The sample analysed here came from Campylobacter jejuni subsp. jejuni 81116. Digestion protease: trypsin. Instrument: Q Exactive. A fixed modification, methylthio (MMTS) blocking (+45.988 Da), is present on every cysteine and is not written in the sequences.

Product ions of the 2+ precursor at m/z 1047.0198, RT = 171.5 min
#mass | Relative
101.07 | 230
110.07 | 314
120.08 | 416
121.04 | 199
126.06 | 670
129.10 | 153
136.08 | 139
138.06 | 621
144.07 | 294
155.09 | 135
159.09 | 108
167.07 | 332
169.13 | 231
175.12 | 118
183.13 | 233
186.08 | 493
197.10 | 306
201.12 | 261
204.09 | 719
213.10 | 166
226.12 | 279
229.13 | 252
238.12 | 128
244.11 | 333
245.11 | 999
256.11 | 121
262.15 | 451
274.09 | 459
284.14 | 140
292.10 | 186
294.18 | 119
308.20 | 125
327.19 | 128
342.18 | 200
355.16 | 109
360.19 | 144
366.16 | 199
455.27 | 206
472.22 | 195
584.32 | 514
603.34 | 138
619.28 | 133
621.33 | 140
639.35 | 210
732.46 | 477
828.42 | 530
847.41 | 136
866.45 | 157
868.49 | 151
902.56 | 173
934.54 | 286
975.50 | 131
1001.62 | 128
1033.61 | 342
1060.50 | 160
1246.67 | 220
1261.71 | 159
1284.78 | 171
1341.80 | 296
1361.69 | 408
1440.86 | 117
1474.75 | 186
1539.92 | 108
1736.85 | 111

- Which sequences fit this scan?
  DLQDFIDSLAKEDLIDSR
Chance of being right: 99%

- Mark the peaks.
  175.12  y1
262.15  y2
603.34  y5
847.41  y7
975.50  y8
1246.67  y11
1361.69  y12
1474.75  y13
1736.85  y15
619.28  b5
201.12  a2
120.08  imm(F)

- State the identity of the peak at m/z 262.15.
  You are looking at y2 at m/z 262.15, which corresponds to the last 2 residues (SR), charge 1+.

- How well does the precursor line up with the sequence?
  The calculated value is m/z 1047.0235, and the resulting error is -3.5 ppm.